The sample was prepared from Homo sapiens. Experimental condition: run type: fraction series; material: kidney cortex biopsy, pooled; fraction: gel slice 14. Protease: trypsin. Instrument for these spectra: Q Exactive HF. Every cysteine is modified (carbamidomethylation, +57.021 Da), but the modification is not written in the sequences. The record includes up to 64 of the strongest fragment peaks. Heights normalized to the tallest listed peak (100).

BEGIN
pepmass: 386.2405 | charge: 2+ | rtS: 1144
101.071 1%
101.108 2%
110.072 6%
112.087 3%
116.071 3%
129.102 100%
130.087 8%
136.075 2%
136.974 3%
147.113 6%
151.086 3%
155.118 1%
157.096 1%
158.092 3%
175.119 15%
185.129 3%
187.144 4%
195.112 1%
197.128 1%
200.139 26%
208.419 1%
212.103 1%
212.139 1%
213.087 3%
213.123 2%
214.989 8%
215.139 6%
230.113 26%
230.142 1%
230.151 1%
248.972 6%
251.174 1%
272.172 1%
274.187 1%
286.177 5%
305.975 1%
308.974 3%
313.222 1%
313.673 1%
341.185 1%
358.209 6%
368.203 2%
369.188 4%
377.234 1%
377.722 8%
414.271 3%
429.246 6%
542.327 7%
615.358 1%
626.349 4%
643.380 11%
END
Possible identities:
  KTLAKPN | 99%
PTMs: none
Calculated mass: 770.4650 Da
Share of listed intensity explained: 28%
Bonds covered: 5 of 6
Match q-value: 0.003
From protein: Trifunctional enzyme subunit beta, mitochondrial (HADHB, P55084)
Position in protein: 44-50
Protein's organism: Homo sapiens
Measured neutral mass: 770.466 Da
Peak labels: a1 at 101.108; y2-H2O at 212.103; b2-H2O at 212.139; y2-NH3 at 213.087; b2-NH3 at 213.123; y2 at 230.113; b2 at 230.151; TLA internal at 286.177; LAK internal at 313.222; y3-NH3 at 341.185; y3 at 358.209; p-H2O++ at 377.234; p-NH3++ at 377.722; b4 at 414.271; y4 at 429.246; y5 at 542.327; y6-NH3 at 626.349; y6 at 643.380